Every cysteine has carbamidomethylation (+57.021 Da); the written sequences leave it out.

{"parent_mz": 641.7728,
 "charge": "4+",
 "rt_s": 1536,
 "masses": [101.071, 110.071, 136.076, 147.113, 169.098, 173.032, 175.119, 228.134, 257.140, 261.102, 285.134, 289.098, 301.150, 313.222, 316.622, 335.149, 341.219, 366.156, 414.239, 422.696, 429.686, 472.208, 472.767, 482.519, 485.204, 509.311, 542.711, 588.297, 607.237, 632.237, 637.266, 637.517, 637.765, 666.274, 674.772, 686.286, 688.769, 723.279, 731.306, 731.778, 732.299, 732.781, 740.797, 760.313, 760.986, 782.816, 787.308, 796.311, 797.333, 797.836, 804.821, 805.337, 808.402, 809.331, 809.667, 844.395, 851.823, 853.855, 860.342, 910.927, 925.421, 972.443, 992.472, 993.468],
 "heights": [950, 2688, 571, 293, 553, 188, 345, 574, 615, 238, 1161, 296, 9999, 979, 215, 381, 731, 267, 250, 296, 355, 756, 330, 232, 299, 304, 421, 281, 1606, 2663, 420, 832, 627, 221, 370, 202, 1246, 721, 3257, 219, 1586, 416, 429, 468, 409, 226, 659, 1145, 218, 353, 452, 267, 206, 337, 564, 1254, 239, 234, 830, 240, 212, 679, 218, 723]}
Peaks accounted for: y1 +R at 175.119, y2 +C at 335.149, y3 +H at 472.208, y4 +C at 632.237, y4^2 at 316.622, y5 +V at 731.306, y5^2 at 366.156, y6 +I at 844.395, y6^2 at 422.696, y7 +Q at 972.443, y12^2 at 797.836, y18^3 at 760.313, y19^3 +F at 809.331, b2 +HF at 285.134, b8^2 at 485.204, b9^2 +D at 542.711, b10^2 +E at 607.237, b11^2 +Y at 688.769, b13^2 +SQ at 796.311, b14^2 +Q at 860.342, b12-H2O^2 at 723.279, b13-H2O^2 at 787.308, b14-NH3^2 at 851.823, a2 at 257.140, precursor-NH3^4 at 637.266, internal-QIV at 341.219, immonium Q at 101.071, immonium H at 110.071, immonium Y at 136.076, precursor-NH3^4 M+1 at 637.517, precursor-NH3^4 M+2 at 637.765, y19^3 M+1 at 809.667
Peptide: HFATSCHQDEYSQQIVCHCR via the M+1 peak
Certainty: 90%
Mods: only the fixed ones
Chemical formula: C105H155N35O35S3
Monoisotopic mass: 2562.0587 Da
Explained intensity: 56%
Bonds covered: 13 of 19
Measured neutral mass: 2563.062 Da (M+1 peak)
Order taken from the database: A3-Q8, S12-Q13

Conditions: Biological source: Homo sapiens. Protein cleavage by trypsin. Frag. method: HCD.